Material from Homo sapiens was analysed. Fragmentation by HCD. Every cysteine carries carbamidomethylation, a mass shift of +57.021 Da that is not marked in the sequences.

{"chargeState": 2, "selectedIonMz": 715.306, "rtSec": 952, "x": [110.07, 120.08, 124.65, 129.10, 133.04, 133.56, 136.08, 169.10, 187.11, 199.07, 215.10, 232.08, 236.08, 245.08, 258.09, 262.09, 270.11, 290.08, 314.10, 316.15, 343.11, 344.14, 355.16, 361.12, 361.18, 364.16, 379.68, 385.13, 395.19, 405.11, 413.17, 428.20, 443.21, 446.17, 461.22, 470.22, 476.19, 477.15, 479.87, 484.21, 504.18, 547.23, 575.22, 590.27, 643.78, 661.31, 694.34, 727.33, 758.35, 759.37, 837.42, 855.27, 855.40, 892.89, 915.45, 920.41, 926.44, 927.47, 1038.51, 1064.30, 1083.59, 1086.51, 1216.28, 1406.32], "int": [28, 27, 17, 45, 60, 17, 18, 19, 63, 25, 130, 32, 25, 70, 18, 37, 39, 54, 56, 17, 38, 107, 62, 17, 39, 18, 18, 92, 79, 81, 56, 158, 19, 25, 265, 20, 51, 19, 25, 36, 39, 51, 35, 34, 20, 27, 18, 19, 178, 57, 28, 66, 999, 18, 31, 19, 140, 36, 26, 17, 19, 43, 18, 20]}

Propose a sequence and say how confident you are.
1) VDECAPPAEPCGK [99%]

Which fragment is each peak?
  129.10 y1-H2O+
  133.04 imm C(cam)
  169.10 internal AP
  187.11 a2+
  215.10 b2+
  232.08 internal CA
  245.08 internal DE
  258.09 internal PC
  262.09 internal EC-CO
  290.08 internal EC
  316.15 a3+
  344.14 b3+
  361.12 internal ECA
  364.16 y3+
  379.68 y7++
  395.19 internal PPAE
  405.11 internal DEC
  428.20 y8++
  461.22 y4+
  504.18 b4+
  575.22 b5+
  590.27 y5+
  758.35 y7+
  855.40 y8+
  926.44 y9+

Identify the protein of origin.
Fibulin-1 (FBLN1, P23142), residues 357 to 369.

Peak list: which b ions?
b2, b3, b4 and b5.

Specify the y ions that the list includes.
y3, y4, y5, y7, y8 and y9.